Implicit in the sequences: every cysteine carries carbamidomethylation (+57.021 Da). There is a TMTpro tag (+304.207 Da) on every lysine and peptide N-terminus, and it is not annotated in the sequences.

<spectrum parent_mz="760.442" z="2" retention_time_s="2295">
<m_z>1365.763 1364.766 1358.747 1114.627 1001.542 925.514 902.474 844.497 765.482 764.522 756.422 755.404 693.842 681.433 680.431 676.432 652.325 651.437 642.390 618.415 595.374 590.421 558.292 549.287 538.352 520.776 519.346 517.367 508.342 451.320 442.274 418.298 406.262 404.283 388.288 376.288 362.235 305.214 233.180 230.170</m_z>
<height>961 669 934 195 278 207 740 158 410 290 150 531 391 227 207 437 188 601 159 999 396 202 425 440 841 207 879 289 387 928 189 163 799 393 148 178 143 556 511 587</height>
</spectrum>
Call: TLVFCSGK
Certainty: 0.99
Mods: only the fixed ones; Chemical formula: C56[13C]14H116N12[15N]4O18S; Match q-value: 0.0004; From protein: 2-oxoadipate dehydrogenase complex component E1 (DHTKD1, Q96HY7); Organism: Homo sapiens
Labelled peaks: y1 451.320, y2 508.342, y3 595.374, y4 755.404, y5 902.474, y6 1001.542, y7 1114.627, b1 406.262, b2 519.346, b3 618.415, b4 765.482, b5 925.514, a3 590.421, cleaved tag 305.214

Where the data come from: The specimen is from Homo sapiens. Sample conditions: material: cells; health: childhood B cell precursor acute lymphoblastic leukemia; extract: soluble protein after heat treatment; fraction: 56. Digestion was done with trypsin. Mass spectrometer Q Exactive HF, fragmentation HCD.